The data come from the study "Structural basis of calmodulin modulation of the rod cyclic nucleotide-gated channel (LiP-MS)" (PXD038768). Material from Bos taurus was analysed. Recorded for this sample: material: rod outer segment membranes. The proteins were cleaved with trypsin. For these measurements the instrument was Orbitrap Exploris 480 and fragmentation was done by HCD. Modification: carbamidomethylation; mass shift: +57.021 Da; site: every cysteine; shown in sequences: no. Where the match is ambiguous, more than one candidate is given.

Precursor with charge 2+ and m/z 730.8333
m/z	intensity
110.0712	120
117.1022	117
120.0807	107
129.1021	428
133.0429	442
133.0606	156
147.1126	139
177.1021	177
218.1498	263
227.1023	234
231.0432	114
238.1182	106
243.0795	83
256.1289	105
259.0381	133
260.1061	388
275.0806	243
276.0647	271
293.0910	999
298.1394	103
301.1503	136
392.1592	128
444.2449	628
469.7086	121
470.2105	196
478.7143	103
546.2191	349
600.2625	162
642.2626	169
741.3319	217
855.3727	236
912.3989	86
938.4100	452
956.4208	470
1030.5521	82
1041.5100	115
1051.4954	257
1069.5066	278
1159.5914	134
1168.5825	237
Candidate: FNAHGDVNTIVCN
Est. probability: 99%
PTMs: only the fixed ones | Formula: C61H93N19O21S | Theoretical neutral mass: 1459.6514 Da | Mass error: +0.4 ppm | Share of listed intensity explained: 61% | Measured neutral mass: 1459.652 Da | Specificity: one end was not made by the enzyme
Matched peaks: y2 at 293.0910, b9 at 956.4208, b9-H2O at 938.4100, imm C(cam) at 133.0429, VC internal at 260.1061, b10 at 1069.5066, y2-NH3 at 276.0647, b10-H2O at 1051.4954, y2-H2O at 275.0806, b11 at 1168.5825, b8 at 855.3727, b7 at 741.3319, b4 at 470.2105, b6 at 642.2626, y1 at 133.0606, y3 at 392.1592, b9-H2O(2+) at 469.7086, imm H at 110.0712, a10 at 1041.5100, imm F at 120.0807, b9(2+) at 478.7143